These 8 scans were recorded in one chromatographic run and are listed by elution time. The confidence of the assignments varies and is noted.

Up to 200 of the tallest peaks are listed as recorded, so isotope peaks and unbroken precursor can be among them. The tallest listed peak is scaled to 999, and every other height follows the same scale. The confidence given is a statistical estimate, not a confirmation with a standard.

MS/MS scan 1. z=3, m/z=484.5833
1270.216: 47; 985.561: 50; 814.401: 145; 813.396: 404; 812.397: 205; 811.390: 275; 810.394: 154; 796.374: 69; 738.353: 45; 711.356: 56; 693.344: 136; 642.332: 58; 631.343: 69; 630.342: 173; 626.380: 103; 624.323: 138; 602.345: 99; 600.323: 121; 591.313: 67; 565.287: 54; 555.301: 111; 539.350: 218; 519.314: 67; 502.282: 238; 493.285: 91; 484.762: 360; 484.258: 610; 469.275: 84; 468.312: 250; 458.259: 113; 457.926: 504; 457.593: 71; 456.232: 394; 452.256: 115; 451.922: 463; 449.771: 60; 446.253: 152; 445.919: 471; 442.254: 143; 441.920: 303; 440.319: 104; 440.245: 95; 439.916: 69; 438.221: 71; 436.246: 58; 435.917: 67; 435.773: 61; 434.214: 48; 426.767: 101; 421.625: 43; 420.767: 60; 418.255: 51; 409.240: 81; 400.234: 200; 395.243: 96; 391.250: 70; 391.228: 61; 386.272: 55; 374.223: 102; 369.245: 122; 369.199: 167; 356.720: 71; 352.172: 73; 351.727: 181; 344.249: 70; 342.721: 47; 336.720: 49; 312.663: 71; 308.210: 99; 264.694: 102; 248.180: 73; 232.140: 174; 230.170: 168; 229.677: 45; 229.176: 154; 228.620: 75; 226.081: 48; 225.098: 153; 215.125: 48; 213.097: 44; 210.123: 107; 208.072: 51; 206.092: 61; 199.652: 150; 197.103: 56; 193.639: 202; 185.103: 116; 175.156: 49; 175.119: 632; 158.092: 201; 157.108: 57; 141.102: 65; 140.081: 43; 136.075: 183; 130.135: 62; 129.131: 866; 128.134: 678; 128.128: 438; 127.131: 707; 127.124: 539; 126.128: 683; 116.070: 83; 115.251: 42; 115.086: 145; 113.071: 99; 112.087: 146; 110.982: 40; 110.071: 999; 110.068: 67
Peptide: [TMT6plex]-RVASS[Phospho]SVSHGR
Certainty: 0.80
Alternative assignments: [TMT6plex]-RVASSS[Phospho]VSHGR - 0.15
Positional isomers that this scan does not fully resolve.
From protein: Kinesin-like protein KIF18B (KIF18B, Q86Y91)
Neutral mass: 1450.728 Da
Identified fragments, assuming the first:
y(1): 175.119
y(2): 232.140
y(3): 369.199
y(3)^2: 185.103
y(4): 456.232
y(4)^2: 228.620
y(5): 555.301
y(6): 642.332
b(1): 386.272
b(1)^2: 193.639
y(1)-18: 157.108
y(1)-17: 158.092
y(3)-17: 352.172
y(4)-18: 438.221
y(6)-18: 624.323
y(6)-18^2: 312.663
y(7)-98: 711.356
b(2)-17: 468.312
b(3)-17: 539.350
b(4)-17: 626.380
b(5)-98^2: 356.720
b(6)-98^2: 400.234
b(7)-98^2: 449.771
b(8)-98: 985.561
b(8)-98^2: 493.285
precursor-98^3: 451.922
internal SH-28: 197.103
internal SH: 225.098
H immonium: 110.071
R-17 immonium: 112.087
tag ion: 230.170
reporter ion: 126.128
reporter ion: 127.124
reporter ion: 127.131
reporter ion: 128.128
reporter ion: 128.134
reporter ion: 129.131
reporter ion: 130.135
precursor-98^3 13C: 452.256

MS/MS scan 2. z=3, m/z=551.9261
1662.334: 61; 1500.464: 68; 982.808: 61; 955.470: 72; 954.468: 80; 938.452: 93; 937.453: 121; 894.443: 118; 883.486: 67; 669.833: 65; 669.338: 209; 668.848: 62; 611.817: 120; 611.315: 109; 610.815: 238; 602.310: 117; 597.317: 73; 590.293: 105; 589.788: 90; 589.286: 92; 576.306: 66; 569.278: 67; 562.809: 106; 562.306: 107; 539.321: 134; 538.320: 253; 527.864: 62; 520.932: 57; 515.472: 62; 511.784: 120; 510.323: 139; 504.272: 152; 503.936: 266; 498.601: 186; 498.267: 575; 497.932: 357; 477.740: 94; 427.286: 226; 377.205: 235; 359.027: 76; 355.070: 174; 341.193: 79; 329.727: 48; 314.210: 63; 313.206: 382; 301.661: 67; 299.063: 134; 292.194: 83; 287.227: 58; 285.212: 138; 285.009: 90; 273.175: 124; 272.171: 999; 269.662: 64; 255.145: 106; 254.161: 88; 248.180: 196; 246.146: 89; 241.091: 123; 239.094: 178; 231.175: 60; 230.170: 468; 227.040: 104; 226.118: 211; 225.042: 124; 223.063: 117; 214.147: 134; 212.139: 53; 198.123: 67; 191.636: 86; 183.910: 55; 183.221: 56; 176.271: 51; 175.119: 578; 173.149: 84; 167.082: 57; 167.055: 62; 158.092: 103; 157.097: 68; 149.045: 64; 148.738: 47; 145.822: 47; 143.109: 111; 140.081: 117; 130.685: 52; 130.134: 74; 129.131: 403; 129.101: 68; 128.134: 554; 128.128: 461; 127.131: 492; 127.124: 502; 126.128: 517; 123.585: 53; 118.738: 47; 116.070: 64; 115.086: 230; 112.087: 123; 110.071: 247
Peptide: [TMT6plex]-M[Oxidation]PQPSSGRES[Phospho]PR
Certainty: 0.85
Cleavages seen: 4 of 11
From protein: NADH dehydrogenase [ubiquinone] flavoprotein 3, mitochondrial (NDUFV3, P56181)
Neutral mass: 1652.756 Da
Identified fragments:
y(1): 175.119
y(2): 272.171
b(1): 377.205
b(3): 602.310
y(1)-17: 158.092
y(2)-18: 254.161
y(2)-17: 255.145
y(3)-98: 341.193
y(9)-98: 954.468
y(9)-98^2: 477.740
y(11)-98^2: 590.293
b(3)-64: 538.320
R-17 immonium: 112.087
tag ion: 230.170
reporter ion: 126.128
reporter ion: 127.124
reporter ion: 127.131
reporter ion: 128.128
reporter ion: 128.134
reporter ion: 129.131
reporter ion: 130.134
tag ion 13C: 231.175
y(2) 13C: 273.175
b(3)-64 13C: 539.321
y(9)-98 13C: 955.470

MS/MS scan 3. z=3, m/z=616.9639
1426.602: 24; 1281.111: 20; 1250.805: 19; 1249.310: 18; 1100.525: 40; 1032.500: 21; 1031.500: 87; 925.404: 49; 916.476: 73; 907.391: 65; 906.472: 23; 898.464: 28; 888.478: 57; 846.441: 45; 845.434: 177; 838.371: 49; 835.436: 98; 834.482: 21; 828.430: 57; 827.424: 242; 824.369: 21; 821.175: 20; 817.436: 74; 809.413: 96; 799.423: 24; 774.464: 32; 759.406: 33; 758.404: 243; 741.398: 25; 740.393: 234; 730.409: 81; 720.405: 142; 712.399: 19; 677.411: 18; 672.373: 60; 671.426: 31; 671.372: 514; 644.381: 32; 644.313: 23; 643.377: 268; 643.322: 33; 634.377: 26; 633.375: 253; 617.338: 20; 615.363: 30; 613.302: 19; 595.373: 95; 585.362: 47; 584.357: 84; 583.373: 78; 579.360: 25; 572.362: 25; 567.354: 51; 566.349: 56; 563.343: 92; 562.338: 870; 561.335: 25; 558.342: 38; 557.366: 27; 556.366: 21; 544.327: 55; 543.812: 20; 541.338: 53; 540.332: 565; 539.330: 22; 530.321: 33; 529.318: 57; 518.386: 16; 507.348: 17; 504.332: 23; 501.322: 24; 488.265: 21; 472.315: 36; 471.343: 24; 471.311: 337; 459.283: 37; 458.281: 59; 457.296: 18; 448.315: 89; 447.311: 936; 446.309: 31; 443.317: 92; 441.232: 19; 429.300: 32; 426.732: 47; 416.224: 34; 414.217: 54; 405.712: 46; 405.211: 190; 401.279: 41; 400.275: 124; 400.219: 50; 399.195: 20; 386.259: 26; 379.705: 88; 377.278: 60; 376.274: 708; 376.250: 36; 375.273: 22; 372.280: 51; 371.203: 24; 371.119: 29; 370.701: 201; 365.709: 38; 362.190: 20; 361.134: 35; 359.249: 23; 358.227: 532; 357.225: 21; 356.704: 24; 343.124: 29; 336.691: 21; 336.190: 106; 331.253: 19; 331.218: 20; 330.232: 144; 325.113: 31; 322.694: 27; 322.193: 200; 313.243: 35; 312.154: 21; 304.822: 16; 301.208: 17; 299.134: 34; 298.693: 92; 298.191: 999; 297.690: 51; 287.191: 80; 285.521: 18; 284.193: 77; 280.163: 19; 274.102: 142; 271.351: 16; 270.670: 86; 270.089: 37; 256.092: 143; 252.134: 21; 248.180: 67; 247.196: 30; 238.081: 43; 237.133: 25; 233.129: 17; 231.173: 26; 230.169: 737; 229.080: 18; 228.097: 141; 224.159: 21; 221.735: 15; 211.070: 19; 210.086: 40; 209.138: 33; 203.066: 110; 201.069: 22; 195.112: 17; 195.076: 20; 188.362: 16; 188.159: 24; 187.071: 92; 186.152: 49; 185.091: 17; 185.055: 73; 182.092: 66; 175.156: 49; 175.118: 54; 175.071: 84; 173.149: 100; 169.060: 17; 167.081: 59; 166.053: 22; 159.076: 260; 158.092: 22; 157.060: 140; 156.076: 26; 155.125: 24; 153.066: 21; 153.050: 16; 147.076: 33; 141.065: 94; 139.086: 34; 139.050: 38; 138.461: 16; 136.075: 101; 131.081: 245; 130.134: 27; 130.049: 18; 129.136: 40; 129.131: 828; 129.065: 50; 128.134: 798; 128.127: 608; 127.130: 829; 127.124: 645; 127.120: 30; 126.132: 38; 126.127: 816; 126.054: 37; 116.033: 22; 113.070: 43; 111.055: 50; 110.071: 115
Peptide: [TMT6plex]-QLS[Phospho]MSSADSADAK[TMT6plex]
Certainty: 0.99
Cleavages seen: 9 of 12
From protein: Protein PRRC2B (PRRC2B, Q5JSZ5)
Neutral mass: 1847.870 Da
Identified fragments:
y(1): 376.274
y(2): 447.311
y(2)^2: 224.159
y(3): 562.338
y(4): 633.375
y(5): 720.405
y(6): 835.436
y(7): 906.472
b(1): 358.227
b(2): 471.311
y(1)-17: 359.249
y(2)-18: 429.300
y(3)-18: 544.327
y(4)-18: 615.363
b(3)-98: 540.332
b(4)-98: 671.372
b(5)-98: 758.404
b(5)-18: 838.371
b(6)-98: 845.434
b(6)-18: 925.404
b(7)-98: 916.476
b(8)-98: 1031.500
a(1): 330.232
a(2): 443.317
internal SA-28: 131.081
internal SA-18: 141.065
internal SS-28: 147.076
internal SS-18: 157.060
internal SA: 159.076
internal SS: 175.071
internal DS-18: 185.055
internal AD: 187.071
internal DS: 203.066
internal SAD-18: 256.092
internal SAD: 274.102
internal SSAD: 361.134
tag ion: 230.169
reporter ion: 126.127
reporter ion: 126.132
reporter ion: 127.120
reporter ion: 127.124
reporter ion: 127.130
reporter ion: 128.127
reporter ion: 128.134
reporter ion: 129.131
reporter ion: 129.136
reporter ion: 130.134
tag ion 13C: 231.173
y(1) 13C: 377.278
y(2) 13C: 448.315
b(2) 13C: 472.315
b(3)-98 13C: 541.338
y(3) 13C: 563.343
y(4) 13C: 634.377
b(4)-98 13C: 672.373
b(5)-98 13C: 759.406
b(6)-98 13C: 846.441
b(8)-98 13C: 1032.500

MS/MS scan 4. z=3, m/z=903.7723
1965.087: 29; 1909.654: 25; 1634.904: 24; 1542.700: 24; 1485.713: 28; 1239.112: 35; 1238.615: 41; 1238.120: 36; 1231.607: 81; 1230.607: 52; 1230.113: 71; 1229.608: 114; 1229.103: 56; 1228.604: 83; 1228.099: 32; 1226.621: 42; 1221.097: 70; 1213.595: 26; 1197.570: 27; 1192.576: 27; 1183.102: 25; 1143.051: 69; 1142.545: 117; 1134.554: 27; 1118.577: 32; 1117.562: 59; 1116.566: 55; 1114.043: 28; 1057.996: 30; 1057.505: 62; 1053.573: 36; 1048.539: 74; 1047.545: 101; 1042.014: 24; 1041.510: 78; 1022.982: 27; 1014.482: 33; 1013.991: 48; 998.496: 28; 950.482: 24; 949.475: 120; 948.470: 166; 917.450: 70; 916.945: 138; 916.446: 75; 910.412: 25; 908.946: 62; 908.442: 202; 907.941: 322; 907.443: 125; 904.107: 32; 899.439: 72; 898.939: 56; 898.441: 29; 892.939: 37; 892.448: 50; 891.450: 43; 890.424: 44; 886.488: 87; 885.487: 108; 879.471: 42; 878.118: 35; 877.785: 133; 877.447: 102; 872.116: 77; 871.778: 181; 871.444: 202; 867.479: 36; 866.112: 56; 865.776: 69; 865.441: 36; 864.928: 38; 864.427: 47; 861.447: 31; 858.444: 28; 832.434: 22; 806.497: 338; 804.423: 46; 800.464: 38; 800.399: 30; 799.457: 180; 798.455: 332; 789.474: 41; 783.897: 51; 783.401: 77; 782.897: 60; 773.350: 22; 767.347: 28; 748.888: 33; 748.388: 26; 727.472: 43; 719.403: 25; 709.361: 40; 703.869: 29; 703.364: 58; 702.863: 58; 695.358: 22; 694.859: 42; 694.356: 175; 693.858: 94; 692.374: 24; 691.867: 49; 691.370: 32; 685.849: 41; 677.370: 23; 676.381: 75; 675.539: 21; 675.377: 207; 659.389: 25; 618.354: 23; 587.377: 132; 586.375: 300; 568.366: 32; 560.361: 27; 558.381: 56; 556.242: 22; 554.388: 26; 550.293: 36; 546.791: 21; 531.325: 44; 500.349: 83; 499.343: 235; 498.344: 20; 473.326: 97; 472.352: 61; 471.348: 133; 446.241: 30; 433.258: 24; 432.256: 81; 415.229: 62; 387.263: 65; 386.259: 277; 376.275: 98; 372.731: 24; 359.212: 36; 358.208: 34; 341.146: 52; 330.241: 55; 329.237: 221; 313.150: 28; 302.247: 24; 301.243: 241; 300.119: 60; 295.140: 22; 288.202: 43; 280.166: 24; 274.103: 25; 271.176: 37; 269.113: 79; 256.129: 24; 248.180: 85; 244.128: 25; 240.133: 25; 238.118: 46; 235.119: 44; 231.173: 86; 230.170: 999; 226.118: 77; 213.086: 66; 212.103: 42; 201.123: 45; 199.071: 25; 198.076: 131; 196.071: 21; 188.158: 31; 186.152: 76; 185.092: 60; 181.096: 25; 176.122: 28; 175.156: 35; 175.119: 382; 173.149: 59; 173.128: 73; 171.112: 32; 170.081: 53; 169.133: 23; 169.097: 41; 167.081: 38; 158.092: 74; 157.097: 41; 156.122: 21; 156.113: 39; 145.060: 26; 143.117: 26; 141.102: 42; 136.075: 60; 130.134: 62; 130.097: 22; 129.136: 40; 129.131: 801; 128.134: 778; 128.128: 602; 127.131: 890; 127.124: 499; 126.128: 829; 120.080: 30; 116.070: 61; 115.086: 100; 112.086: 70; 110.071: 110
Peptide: [TMT6plex]-VGLSPDSPAGDRNS[Phospho]VGSEGSVGSIR
Certainty: 0.99
Cleavages seen: 19 of 24
From protein: Caskin-2 (CASKIN2, Q8WXE0)
Neutral mass: 2708.295 Da
Identified fragments:
y(1): 175.119
y(2): 288.202
y(4): 432.256
y(5): 531.325
y(6): 618.354
y(7): 675.377
y(8): 804.423
y(9): 891.450
y(10): 948.470
y(11): 1047.545
b(1): 329.237
b(2): 386.259
b(3): 499.343
b(4): 586.375
b(6): 798.455
b(7): 885.487
b(9): 1053.573
b(12)^2: 691.370
b(13)^2: 748.388
y(1)-17: 158.092
y(2)-17: 271.176
y(3)-17: 358.208
y(4)-17: 415.229
y(12)-98: 1116.566
y(14)-98^2: 693.858
y(19)-98^2: 907.443
b(4)-18: 568.366
b(7)-18: 867.479
b(14)-98^2: 782.897
b(15)-98^2: 832.434
a(1): 301.243
a(3): 471.348
a(4): 558.381
internal PAG: 226.118
internal SPA-18: 238.118
internal VGS: 244.128
internal SPA: 256.129
internal GSE: 274.103
internal SPD: 300.119
internal SPAG: 313.150
internal PAGD: 341.146
R-17 immonium: 112.086
tag ion: 230.170
reporter ion: 126.128
reporter ion: 127.124
reporter ion: 127.131
reporter ion: 128.128
reporter ion: 128.134
reporter ion: 129.131
reporter ion: 129.136
reporter ion: 130.134
y(1) 13C: 176.122
tag ion 13C: 231.173
a(1) 13C: 302.247
b(1) 13C: 330.241
b(2) 13C: 387.263
y(4) 13C: 433.258
a(3) 13C: 472.352
b(3) 13C: 500.349
b(4) 13C: 587.377
y(7) 13C: 676.381
b(12)^2 13C: 691.867
b(12)^2 13C2: 692.374
b(13)^2 13C: 748.888
b(14)-98^2 13C: 783.401
b(14)-98^2 13C2: 783.897
b(6) 13C: 799.457
b(6) 13C2: 800.464
b(7) 13C: 886.488
y(10) 13C: 949.475
y(10) 13C2: 950.482
y(11) 13C: 1048.539
y(12)-98 13C: 1117.562

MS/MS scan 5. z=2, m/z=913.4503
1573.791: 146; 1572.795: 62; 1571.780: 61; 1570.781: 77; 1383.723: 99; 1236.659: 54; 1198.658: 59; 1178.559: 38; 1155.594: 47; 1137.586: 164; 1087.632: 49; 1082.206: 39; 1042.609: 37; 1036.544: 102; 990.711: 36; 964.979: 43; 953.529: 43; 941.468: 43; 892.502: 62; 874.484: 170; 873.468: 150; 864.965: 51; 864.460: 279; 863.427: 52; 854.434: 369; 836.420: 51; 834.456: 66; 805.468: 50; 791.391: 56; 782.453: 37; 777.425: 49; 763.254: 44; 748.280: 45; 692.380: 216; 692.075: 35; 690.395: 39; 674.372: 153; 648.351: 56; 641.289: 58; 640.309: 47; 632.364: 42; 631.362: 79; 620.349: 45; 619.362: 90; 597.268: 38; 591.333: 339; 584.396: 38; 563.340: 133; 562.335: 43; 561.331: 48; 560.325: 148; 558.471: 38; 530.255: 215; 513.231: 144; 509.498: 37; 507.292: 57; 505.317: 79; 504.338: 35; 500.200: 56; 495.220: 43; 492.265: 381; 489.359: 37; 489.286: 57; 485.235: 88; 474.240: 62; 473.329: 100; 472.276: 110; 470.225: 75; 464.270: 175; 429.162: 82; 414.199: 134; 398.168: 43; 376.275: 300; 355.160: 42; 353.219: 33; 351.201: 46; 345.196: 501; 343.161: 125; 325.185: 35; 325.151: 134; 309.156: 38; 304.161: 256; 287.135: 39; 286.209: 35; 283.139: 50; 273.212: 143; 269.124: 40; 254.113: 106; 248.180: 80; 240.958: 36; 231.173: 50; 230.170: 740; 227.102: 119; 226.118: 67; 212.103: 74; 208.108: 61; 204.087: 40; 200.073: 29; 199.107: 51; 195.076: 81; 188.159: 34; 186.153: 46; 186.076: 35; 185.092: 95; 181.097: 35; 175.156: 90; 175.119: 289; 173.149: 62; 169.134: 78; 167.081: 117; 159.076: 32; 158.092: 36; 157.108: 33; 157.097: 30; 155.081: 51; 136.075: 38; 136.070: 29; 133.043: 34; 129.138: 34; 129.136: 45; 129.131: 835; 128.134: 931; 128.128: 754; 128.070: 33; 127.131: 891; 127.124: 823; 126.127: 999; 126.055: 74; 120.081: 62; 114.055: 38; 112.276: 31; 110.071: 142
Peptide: [TMT6plex]-DFVTIS[Phospho]PVQPEER
Certainty: 0.99
Cleavages seen: 9 of 12
From protein: ATP-dependent DNA helicase PIF1 (PIF1, Q9H611)
Neutral mass: 1824.886 Da
Identified fragments:
y(1): 175.119
y(2): 304.161
y(4): 530.255
y(7): 854.434
b(1): 345.196
b(2): 492.265
b(3): 591.333
b(4): 692.380
b(5): 805.468
y(1)-18: 157.108
y(1)-17: 158.092
y(2)-17: 287.135
y(4)-17: 513.231
y(5)-18: 640.309
y(5)-17: 641.289
y(7)-18: 836.420
y(9)-98: 1036.544
y(10)-98: 1137.586
y(11)-98: 1236.659
y(12)-98: 1383.723
b(4)-18: 674.372
b(6)-98: 874.484
b(9)-98: 1198.658
a(2): 464.270
a(3): 563.340
precursor-98^2: 864.460
internal PE-28: 199.107
internal QP: 226.118
internal PE: 227.102
internal PVQ: 325.185
internal QPE: 355.160
F immonium: 120.081
tag ion: 230.170
reporter ion: 126.127
reporter ion: 127.124
reporter ion: 127.131
reporter ion: 128.128
reporter ion: 128.134
reporter ion: 129.131
reporter ion: 129.136
reporter ion: 129.138
tag ion 13C: 231.173
precursor-98^2 13C: 864.965

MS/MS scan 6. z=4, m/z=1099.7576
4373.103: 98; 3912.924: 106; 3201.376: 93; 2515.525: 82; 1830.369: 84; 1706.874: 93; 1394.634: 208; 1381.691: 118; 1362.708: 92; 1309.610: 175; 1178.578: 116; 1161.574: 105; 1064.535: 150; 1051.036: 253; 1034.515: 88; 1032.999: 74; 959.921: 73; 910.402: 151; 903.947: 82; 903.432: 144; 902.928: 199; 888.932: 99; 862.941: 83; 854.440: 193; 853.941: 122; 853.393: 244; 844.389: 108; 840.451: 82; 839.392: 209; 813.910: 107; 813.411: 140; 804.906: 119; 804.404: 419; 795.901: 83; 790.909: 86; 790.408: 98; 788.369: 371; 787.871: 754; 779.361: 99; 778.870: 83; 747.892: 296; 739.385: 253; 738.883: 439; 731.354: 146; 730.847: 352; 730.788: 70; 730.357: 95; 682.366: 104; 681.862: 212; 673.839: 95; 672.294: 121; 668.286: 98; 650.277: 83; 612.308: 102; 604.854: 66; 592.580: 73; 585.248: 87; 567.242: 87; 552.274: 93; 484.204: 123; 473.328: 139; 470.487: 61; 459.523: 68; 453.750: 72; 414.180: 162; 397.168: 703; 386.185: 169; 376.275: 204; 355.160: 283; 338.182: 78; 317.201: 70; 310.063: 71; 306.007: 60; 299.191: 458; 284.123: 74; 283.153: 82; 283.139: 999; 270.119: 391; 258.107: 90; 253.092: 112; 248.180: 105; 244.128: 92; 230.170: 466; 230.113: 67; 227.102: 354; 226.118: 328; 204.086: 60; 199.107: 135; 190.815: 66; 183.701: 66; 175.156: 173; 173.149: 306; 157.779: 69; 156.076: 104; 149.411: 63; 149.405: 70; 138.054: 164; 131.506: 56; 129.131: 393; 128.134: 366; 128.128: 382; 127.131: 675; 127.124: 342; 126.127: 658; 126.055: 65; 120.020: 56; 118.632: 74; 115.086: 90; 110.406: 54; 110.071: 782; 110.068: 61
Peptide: [TMT6plex]-S[Phospho]PPREQVIEDNMVPQGMPEQETTVGAIQDHTESSVHN
Certainty: 0.90
Cleavages seen: 10 of 36
From protein: Zinc finger protein 318 (ZNF318, Q5VUA4)
Neutral mass: 4395.001 Da
Identified fragments:
y(2): 270.119
y(6): 672.294
y(8): 910.402
y(13): 1394.634
b(1): 397.168
b(7)^2: 552.274
b(10)^2: 730.847
b(11)^2: 787.871
b(12)^2: 853.393
b(13)^2: 902.928
y(2)-17: 253.092
y(16)-18^2: 839.392
b(6)-98^2: 453.750
b(10)-98: 1362.708
b(10)-98^2: 681.862
b(11)-98^2: 738.883
b(11)-18^2: 778.870
b(11)-17^2: 779.361
b(12)-98^2: 804.404
b(12)-18^2: 844.389
b(13)-98: 1706.874
b(13)-98^2: 853.941
internal PQG: 283.139
internal PEQ: 355.160
internal PQGM: 414.180
internal PEQE: 484.204
internal PEQET: 585.248
H immonium: 110.071
tag ion: 230.170
reporter ion: 126.127
reporter ion: 127.124
reporter ion: 127.131
reporter ion: 128.128
reporter ion: 128.134
reporter ion: 129.131
b(10)-98^2 13C: 682.366
b(10)^2 13C: 731.354
b(11)-98^2 13C: 739.385
b(11)^2 13C: 788.369
b(12)-98^2 13C: 804.906
b(13)-98^2 13C: 854.440
b(13)^2 13C: 903.432

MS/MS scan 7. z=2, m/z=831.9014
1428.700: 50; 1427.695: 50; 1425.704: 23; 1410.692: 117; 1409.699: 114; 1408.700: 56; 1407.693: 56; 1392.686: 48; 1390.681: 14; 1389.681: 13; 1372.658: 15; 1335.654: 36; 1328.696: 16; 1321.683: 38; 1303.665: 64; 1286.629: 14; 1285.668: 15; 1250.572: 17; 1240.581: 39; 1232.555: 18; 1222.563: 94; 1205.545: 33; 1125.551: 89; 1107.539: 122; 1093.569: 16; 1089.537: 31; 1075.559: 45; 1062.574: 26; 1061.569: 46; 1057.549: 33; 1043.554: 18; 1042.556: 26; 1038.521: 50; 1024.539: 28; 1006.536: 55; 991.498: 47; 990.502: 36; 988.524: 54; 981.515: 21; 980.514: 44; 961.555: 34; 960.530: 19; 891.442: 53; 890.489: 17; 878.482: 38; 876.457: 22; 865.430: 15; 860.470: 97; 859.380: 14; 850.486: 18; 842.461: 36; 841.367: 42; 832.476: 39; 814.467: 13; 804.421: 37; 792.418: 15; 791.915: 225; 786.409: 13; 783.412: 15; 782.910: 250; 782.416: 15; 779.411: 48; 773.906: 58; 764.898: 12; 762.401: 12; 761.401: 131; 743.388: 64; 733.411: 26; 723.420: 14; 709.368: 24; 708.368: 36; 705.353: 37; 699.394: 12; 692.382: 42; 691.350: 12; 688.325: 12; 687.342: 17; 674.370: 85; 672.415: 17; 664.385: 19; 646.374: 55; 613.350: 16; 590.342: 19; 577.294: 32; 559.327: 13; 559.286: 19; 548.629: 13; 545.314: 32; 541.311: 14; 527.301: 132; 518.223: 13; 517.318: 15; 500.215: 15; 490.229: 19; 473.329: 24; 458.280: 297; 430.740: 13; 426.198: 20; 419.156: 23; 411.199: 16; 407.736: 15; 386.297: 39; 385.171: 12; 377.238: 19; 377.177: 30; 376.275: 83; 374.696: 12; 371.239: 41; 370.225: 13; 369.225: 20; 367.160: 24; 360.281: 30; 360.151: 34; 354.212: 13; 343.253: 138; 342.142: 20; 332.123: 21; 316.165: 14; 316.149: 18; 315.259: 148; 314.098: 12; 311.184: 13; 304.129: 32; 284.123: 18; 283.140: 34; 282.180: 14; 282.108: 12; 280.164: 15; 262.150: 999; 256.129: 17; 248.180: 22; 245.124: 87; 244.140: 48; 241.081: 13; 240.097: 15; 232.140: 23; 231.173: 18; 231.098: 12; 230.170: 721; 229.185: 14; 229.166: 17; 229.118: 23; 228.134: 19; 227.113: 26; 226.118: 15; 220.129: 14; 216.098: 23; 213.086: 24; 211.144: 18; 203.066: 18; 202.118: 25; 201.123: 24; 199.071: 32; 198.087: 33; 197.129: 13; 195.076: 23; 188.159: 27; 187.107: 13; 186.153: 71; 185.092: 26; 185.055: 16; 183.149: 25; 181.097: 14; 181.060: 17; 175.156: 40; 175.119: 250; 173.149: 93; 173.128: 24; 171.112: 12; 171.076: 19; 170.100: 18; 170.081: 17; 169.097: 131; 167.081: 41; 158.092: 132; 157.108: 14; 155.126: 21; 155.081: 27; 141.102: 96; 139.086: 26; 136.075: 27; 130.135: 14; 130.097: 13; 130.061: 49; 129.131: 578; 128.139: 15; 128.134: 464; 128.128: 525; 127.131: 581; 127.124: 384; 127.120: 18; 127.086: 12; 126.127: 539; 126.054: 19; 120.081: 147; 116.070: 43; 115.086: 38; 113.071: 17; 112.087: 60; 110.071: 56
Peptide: [TMT6plex]-IDS[Phospho]FSVQSLDSR
Certainty: 0.98
Cleavages seen: 9 of 11
From protein: TATA element modulatory factor (TMF1, P82094)
Neutral mass: 1661.788 Da
Identified fragments:
y(1): 175.119
y(2): 262.150
y(3): 377.177
y(5): 577.294
y(6): 705.353
y(7): 804.421
y(9): 1038.521
b(1): 343.253
b(2): 458.280
b(5): 859.380
b(9): 1286.629
y(1)-18: 157.108
y(1)-17: 158.092
y(2)-18: 244.140
y(2)-17: 245.124
y(3)-17: 360.151
y(5)-18: 559.286
y(6)-18: 687.342
y(6)-17: 688.325
y(7)-18: 786.409
y(10)-98: 1107.539
y(11)-98: 1222.563
b(3)-98: 527.301
b(4)-98: 674.370
b(5)-98: 761.401
b(5)-18: 841.367
b(6)-98: 860.470
b(7)-98: 988.524
b(8)-98: 1075.559
b(10)-98: 1303.665
a(1): 315.259
precursor-98^2: 782.910
internal SV-18: 169.097
internal SL-28: 173.128
internal DS-18: 185.055
internal SV: 187.107
internal QS-18: 198.087
internal SL: 201.123
internal DS: 203.066
internal QS: 216.098
internal VQ: 228.134
internal LD: 229.118
internal SLD: 316.149
R-17 immonium: 112.087
F immonium: 120.081
tag ion: 230.170
reporter ion: 126.127
reporter ion: 127.120
reporter ion: 127.124
reporter ion: 127.131
reporter ion: 128.128
reporter ion: 128.134
reporter ion: 128.139
reporter ion: 129.131
reporter ion: 130.135
internal SV-18 13C: 170.100
tag ion 13C: 231.173
b(5)-98 13C: 762.401
precursor-98^2 13C: 783.412

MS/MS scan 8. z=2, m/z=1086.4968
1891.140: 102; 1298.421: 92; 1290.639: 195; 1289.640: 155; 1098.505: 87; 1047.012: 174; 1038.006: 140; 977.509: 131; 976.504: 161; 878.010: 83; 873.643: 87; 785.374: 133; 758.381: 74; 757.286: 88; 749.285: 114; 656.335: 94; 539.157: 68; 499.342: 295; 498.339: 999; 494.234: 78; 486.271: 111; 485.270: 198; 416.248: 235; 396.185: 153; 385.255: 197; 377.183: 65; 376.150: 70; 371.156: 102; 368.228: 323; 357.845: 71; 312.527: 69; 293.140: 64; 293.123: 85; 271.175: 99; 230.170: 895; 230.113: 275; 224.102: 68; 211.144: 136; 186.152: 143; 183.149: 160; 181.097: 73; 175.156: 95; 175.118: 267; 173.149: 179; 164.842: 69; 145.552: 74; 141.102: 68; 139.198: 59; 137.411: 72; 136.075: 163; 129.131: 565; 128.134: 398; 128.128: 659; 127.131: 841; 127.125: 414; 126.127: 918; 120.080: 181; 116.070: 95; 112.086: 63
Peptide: [TMT6plex]-WS[Phospho]GNEPTDEFSDLPLR
Certainty: 0.99
Cleavages seen: 6 of 15
From protein: DISP complex protein LRCH3 (LRCH3, Q96II8)
Neutral mass: 2170.979 Da
Identified fragments:
y(1): 175.118
y(3): 385.255
y(4): 498.339
y(8): 976.504
y(11): 1289.640
b(1): 416.248
y(2)-17: 271.175
y(3)-17: 368.228
b(2)-98: 485.270
b(4)-98: 656.335
b(5)-98: 785.374
b(8)-98: 1098.505
internal LP-28: 183.149
internal LP: 211.144
R-17 immonium: 112.086
F immonium: 120.080
tag ion: 230.170
reporter ion: 126.127
reporter ion: 127.125
reporter ion: 127.131
reporter ion: 128.128
reporter ion: 128.134
reporter ion: 129.131
b(2)-98 13C: 486.271
y(4) 13C: 499.342
y(8) 13C: 977.509
y(11) 13C: 1290.639

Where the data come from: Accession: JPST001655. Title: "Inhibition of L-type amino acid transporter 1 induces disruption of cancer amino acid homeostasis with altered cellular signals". The sample material stems from Homo sapiens. The proteins underwent trypsin digestion. Tandem mass spectra were obtained on Q Exactive.